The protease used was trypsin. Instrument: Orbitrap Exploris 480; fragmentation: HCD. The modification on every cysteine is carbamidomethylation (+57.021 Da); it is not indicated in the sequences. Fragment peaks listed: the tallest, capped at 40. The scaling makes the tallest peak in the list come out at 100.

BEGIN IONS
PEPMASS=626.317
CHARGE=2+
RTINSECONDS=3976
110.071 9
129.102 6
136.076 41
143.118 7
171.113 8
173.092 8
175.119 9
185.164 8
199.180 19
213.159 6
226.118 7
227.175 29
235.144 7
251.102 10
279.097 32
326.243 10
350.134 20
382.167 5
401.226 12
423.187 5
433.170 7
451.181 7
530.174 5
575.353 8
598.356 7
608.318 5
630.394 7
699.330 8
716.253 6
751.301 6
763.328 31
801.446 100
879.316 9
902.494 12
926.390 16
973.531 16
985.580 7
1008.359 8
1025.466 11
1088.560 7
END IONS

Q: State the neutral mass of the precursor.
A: 1250.619 Da, obtained as 2 × (m/z − 1.00728).

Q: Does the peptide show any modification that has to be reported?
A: No, none.

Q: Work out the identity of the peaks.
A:
ion	m/z
y1	175.119
y5	575.353
y7	801.446
y7²⁺	401.226
y8	902.494
y9	973.531
y10	1088.560
b2	279.097
b3	350.134
b4	451.181
b4-H2O	433.170
a2	251.102
internal AT	173.092
imm(Y)	136.076

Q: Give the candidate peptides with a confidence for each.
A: YDATPESLTVR
Confidence: 99%
Likely co-fragmented peptide: LLVYPENM(+15.99)EK, charge 2, m/z 626.32; its peaks: b2 227.175, b3 326.243, y3 423.187, y6 763.328, y7 926.390, y8 1025.466